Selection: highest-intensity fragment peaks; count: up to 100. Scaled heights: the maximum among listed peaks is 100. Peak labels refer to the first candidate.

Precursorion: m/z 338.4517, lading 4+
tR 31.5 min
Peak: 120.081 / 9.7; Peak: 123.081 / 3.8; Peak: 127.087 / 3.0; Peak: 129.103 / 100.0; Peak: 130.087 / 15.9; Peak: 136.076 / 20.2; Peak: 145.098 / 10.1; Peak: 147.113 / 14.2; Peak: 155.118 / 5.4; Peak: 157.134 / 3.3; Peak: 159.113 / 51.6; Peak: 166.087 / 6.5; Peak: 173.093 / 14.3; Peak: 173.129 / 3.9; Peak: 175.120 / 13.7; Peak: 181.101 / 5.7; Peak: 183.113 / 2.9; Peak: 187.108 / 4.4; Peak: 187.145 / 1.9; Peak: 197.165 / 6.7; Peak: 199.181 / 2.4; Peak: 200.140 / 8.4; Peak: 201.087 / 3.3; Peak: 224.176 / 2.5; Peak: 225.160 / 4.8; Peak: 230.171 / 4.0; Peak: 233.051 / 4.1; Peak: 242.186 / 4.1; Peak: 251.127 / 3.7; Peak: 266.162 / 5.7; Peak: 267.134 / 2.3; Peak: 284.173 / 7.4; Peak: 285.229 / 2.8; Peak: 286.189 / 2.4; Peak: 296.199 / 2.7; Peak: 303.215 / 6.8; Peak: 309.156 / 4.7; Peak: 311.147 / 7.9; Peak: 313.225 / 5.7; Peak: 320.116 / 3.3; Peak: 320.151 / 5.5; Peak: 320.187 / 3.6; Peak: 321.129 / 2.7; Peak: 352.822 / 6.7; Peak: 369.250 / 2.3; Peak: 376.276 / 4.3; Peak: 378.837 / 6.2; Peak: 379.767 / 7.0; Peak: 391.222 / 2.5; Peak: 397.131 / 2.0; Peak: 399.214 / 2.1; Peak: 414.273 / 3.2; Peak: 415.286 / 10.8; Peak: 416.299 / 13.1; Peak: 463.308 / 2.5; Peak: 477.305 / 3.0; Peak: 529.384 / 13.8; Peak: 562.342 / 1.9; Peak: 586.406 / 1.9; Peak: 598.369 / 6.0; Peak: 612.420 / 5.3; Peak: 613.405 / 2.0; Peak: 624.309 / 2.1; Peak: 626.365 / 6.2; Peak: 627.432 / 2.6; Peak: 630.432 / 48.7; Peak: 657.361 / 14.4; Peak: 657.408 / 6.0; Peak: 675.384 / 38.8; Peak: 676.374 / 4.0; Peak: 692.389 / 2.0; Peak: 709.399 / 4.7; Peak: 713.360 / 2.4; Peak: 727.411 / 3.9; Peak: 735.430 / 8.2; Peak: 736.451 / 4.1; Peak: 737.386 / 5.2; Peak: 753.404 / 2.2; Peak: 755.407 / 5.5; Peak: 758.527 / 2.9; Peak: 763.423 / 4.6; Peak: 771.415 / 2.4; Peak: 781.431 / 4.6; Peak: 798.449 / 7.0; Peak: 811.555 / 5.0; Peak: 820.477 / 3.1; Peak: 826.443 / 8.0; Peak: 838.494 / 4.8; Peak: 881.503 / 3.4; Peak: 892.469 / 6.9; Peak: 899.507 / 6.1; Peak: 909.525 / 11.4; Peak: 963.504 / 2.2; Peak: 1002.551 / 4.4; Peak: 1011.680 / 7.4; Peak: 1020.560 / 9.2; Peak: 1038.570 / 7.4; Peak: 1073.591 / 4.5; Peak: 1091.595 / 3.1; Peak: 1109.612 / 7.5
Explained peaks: 147.113 y1+, 284.173 y2+, 838.494 y7+, 909.525 y8+, 1038.570 y9+, 1109.612 y10+, 242.186 b2+, 313.225 b3+, 798.449 b7+, 129.103 y1-H2O+, 130.087 y1-NH3+, 266.162 y2-H2O+, 820.477 y7-H2O+, 1020.560 y9-H2O+, 1091.595 y10-H2O+, 224.176 b2-H2O+, 225.160 b2-NH3+, 296.199 b3-NH3+, 781.431 b7-NH3+, 285.229 a3+
Possible identities:
#1 KLAEAERVGLHK [secure, 99%]
Mods: none; Formula: C59H103N19O17; Precursor mass error: -0.2 ppm; Organism: Homo sapiens; Precursor neutral mass: 1349.778 Da
Another precursor seems to contribute: SVAKTILKR (3+), giving 175.120 y1+, 187.108 b2+, 303.215 y2+, 416.299 y3+, 529.384 y4+, 630.432 y5+, 758.527 y6+

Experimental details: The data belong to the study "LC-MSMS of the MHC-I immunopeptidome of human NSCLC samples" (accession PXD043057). Organism: Homo sapiens. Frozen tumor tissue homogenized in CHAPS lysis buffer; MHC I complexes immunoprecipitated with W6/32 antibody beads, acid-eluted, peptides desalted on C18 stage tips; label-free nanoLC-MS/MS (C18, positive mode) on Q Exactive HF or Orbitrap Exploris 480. Recorded for this sample: material: lung tumor tissue; clinical group: non-small cell lung carcinoma; extract: MHC class I immunoprecipitation (W6/32), eluted peptides. Keep in mind that nobody digested this sample with a protease before measuring it.